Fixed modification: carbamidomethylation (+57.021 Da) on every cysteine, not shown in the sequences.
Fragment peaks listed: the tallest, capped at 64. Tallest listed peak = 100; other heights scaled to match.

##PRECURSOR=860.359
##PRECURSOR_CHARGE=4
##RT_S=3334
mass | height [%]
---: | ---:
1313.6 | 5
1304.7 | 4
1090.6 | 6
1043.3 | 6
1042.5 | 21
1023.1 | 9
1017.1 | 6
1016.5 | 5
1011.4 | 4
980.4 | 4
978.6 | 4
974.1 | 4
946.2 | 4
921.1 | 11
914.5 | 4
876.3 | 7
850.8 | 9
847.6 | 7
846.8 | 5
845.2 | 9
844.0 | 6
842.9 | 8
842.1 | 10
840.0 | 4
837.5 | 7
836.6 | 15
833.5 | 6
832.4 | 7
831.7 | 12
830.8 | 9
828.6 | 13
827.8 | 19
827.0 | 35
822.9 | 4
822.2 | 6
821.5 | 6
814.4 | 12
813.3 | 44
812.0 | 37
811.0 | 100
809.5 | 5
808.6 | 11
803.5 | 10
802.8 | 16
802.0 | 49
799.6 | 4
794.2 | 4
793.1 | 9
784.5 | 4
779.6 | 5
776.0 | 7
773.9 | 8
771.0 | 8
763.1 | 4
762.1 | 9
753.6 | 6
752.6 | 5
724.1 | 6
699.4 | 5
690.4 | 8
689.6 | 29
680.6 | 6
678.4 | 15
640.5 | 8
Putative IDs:
- T[+79.9663]EDERITNHEDGS[+79.9663]PVNEPNETTPLTEPEK, 50%
- TEDERIT[+79.9663]NHEDGS[+79.9663]PVNEPNETTPLTEPEK, 35%
- another sequence or form, 15%
Protein match: Neural cell adhesion molecule 2 (Ncam2, O35136); Residues: 774-802; Neutral mass: 3437.407 Da
Annotation, assuming the first: 813.3 y7 | 914.5 y8 | 678.4 y12++ | 921.1 b15++ | 1042.5 b17++ | 773.9 b13-H3PO4++ | 814.4 y7 M+1

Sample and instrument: This sample is of Mus musculus origin. Experimental condition: material: hippocampus; time: 9 months of age; extract: TiO2-enriched phosphopeptides. The protease here was trypsin. The instrument was LTQ Orbitrap Elite, and the fragmentation method was CID. Fragment m/z values are accurate only to about 0.5.